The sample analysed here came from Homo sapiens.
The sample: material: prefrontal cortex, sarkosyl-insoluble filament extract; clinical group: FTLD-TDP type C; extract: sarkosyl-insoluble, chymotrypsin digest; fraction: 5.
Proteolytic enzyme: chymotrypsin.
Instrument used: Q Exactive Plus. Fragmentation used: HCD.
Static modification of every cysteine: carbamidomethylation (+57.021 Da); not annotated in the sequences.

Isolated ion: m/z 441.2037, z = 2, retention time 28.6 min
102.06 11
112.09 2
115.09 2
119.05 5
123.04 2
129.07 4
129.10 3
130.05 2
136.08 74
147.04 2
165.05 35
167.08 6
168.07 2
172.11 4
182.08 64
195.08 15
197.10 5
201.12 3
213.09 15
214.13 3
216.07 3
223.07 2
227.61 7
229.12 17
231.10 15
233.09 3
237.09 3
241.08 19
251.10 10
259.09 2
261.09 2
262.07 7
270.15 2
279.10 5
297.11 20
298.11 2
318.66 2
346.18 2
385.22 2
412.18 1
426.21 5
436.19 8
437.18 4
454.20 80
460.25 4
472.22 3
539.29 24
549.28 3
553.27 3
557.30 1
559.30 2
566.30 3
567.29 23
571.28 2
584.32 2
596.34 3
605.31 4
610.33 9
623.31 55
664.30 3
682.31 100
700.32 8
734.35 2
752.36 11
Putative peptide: EEGRIDY (confidence 0.99)
PTMs: none
Chemical formula: C37H56N10O15
Monoisotopic mass: 880.3927 Da
Protein: Glycogenin-2 (GYG2, O15488)
Organism: Homo sapiens
Neutral mass: 880.393 Da
Peak annotations: 102.06 is a1, 112.09 is immonium R-NH3, 136.08 is immonium Y, 182.08 is y1, 201.12 is internal ID-CO, 214.13 is internal GR, 227.61 is b4-H2O^2+, 229.12 is internal ID, 231.10 is a2, 241.08 is b2-H2O, 259.09 is b2, 279.10 is y2-H2O, 297.11 is y2, 298.11 is b3-H2O, 385.22 is internal RID, 454.20 is b4-H2O, 472.22 is b4, 566.30 is y4, 567.29 is b5-H2O, 605.31 is y5-H2O, 623.31 is y5, 682.31 is b6-H2O, 700.32 is b6, 734.35 is y6-H2O, 752.36 is y6